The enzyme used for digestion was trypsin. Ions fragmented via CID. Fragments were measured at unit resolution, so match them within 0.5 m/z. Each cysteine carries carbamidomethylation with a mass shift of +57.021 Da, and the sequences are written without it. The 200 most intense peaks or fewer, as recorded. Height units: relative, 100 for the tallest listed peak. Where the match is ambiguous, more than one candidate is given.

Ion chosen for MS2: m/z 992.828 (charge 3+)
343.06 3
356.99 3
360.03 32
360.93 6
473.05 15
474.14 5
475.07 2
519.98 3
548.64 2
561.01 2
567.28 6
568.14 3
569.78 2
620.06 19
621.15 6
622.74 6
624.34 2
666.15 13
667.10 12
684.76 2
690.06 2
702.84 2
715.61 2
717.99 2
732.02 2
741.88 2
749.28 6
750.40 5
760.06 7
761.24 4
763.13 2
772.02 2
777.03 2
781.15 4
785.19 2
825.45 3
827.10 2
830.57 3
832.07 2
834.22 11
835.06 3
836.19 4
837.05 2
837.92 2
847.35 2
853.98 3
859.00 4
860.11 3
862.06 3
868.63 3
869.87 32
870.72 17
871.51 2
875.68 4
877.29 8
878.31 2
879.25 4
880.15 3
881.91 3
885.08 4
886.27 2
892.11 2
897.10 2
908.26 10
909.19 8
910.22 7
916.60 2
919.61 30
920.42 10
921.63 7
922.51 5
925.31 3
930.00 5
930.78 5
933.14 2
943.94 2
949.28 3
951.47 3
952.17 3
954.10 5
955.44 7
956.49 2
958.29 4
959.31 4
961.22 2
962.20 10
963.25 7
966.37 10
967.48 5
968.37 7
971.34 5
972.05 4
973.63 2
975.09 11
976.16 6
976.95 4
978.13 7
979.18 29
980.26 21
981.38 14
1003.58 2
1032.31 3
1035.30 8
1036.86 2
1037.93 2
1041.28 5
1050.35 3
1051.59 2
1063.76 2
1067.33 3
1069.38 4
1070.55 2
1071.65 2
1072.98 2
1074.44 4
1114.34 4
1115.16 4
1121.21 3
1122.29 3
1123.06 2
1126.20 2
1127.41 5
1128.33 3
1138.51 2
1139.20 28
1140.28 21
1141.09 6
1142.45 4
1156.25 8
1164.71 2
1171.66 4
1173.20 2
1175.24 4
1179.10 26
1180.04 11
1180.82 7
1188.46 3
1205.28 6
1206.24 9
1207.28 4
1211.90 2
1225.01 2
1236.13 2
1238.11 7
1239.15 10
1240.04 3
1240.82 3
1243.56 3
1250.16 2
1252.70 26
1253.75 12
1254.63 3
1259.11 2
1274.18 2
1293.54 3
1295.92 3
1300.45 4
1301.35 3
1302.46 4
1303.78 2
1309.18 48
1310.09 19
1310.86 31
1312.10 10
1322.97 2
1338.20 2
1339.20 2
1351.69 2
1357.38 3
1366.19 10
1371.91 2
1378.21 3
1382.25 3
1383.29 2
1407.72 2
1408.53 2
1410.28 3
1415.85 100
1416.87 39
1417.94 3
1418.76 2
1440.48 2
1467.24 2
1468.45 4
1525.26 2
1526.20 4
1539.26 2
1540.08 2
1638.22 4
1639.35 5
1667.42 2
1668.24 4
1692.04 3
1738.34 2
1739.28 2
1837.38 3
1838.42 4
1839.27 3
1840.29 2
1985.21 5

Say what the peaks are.
360.03 y3 +NVK, 473.05 y4 +I, 620.06 y5 +F, 749.28 y6 +E, 877.29 y7 +Q, 1139.20 y9 +FD, 1035.30 y18++, 1156.25 y21++ +GNA, 1310.86 y24++ +PLV, 356.99 b4, 666.15 b7 +PLV, 908.26 b10 +GNA, 979.18 b11 +A, 834.22 b17++, 869.87 b18++ +A, 919.61 b19++ +V, 1179.10 b23++, 1366.19 b26++ +FIN, 1415.85 b27++ +V, 975.09 y8-NH3, 962.20 b11-NH3, 1309.18 b25++ or y11, 360.93 y3 isotope, 474.14 y4 isotope, 621.15 y5 isotope, 878.31 y7 isotope, 909.19 b10 isotope, 963.25 b11-NH3 isotope, 976.16 y8-NH3 isotope, 980.26 b11 isotope, 1140.28 y9 isotope

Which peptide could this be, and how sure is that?
AGEVPLVGNAAPDFEAEAVFDQEFINVK
Conf.: 99%